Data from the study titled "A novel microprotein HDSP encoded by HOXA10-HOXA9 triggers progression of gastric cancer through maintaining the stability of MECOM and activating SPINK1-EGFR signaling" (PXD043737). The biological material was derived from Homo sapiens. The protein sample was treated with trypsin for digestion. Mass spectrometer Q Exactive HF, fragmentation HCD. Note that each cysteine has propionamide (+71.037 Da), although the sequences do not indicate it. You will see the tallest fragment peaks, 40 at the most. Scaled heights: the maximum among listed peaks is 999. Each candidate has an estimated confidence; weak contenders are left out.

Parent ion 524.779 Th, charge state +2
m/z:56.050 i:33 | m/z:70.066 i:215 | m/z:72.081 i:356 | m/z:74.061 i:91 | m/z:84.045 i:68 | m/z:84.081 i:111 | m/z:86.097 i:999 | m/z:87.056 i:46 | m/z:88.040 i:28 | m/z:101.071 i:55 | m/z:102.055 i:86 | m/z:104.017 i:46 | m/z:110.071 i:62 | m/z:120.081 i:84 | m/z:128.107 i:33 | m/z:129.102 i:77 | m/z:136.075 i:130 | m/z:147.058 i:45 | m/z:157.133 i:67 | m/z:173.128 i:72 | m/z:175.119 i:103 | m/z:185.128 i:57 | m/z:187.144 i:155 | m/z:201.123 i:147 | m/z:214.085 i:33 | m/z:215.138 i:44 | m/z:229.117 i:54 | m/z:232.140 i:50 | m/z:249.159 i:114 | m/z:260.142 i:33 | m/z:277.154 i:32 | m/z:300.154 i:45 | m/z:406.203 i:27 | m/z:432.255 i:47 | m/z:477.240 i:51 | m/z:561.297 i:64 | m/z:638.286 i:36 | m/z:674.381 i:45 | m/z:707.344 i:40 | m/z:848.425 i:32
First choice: VTCLESGLR
Assignment confidence: 99%
Modified residues: only the fixed ones
Molecular formula: C43H77N13O15S
Explained intensity: 54%
Bonds covered: 5 of 8
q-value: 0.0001
From protein: Mitochondrial-processing peptidase subunit beta (PMPCB, O75439)
Species: Homo sapiens
Observed mass: 1047.543 Da
Peak assignments:
mz,ion
72.081,imm V
74.061,imm T
84.045,imm E-18
86.097,imm L/I
102.055,imm E
173.128,a2
175.119,y1
201.123,b2
432.255,y4
561.297,y5
674.381,y6
848.425,y7